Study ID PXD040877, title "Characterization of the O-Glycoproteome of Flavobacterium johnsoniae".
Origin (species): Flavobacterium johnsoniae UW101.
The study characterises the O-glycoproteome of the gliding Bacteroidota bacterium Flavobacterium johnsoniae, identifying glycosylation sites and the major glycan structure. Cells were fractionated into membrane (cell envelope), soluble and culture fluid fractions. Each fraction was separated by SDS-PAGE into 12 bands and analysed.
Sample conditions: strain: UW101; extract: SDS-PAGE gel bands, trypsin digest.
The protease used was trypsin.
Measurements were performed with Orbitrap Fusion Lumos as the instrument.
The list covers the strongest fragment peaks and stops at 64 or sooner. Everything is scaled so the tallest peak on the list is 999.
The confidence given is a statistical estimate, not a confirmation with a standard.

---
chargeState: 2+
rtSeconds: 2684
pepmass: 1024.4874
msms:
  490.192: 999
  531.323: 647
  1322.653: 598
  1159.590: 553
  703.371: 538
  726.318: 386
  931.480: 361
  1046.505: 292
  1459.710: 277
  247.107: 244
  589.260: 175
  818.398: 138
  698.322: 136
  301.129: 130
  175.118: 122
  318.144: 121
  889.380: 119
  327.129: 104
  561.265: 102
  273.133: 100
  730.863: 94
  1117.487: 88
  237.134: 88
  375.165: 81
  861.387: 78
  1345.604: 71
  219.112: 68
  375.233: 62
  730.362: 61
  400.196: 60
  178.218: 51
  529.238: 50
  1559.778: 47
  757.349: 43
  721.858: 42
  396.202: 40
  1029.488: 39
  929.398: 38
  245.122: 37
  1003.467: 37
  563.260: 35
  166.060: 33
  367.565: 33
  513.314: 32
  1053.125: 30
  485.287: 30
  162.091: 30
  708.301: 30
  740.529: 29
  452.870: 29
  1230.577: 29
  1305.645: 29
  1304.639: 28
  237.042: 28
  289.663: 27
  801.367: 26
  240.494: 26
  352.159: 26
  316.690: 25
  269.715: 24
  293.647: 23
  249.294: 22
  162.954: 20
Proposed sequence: [Delta:H(2)C(2)]-YGAGDVHYLDLDGDGVISR
Probability correct: 90%
Modifications: an acetaldehyde adduct on the N-terminus | Calculated mass: 2046.9647 Da | Precursor mass error: -2.2 ppm | Cleavages seen: 14 of 18 | Protein's organism: Flavobacterium johnsoniae | Order taken from the database: Y1-G2, G13-D14, G15-V16, I17-S18
Identified fragments: 162.09: a(1) | 175.12: y(1) | 219.11: a(2) | 237.13: VH internal | 245.12: y(2)-17 | 247.11: b(2) | 273.13: HY-28 internal | 301.13: HY internal | 318.14: b(3) | 352.16: DVH internal | 375.17: b(4) | 375.23: y(3) | 400.20: VHY internal | 490.19: b(5) | 513.31: y(5)-18 | 529.24: HYLD internal | 531.32: y(5) | 561.27: a(6) | 589.26: b(6) | 698.32: a(7) | 703.37: y(7) | 708.30: b(7)-18 | 726.32: b(7) | 730.36: y(13)^2 | 730.86: y(13)^2 iso1 | 801.37: y(8)-17 | 818.40: y(8) | 861.39: a(8) | 889.38: b(8) | 931.48: y(9) | 1029.49: y(10)-17 | 1046.51: y(10) | 1117.49: b(10) | 1159.59: y(11) | 1230.58: b(11) | 1304.64: y(12)-18 | 1305.65: y(12)-18 iso1 | 1322.65: y(12) | 1345.60: b(12) | 1459.71: y(13)